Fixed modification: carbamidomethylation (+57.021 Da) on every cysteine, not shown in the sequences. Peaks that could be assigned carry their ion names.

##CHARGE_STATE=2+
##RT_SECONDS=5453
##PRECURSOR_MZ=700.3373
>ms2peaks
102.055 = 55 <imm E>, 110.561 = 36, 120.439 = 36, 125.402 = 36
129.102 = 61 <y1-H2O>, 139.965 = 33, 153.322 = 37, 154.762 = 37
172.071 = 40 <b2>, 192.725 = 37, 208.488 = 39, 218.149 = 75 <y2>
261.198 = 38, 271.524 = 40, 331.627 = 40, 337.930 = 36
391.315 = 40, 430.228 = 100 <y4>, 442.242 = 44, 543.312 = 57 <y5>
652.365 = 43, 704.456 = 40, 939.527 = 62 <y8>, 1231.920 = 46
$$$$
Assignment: NGECPWILPDAK - strong
Modified residues: only the fixed ones
Chemical formula: C62H94N16O19S
Calculated monoisotopic mass: 1398.6602 Da
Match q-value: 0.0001
From protein: S-adenosylmethionine synthase (mat2al, A0A671WRS4)
Residues: 172-183

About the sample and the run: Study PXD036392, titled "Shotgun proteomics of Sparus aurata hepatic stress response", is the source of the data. Source organism: Sparus aurata. Digested with trypsin. Spectra from Q Exactive.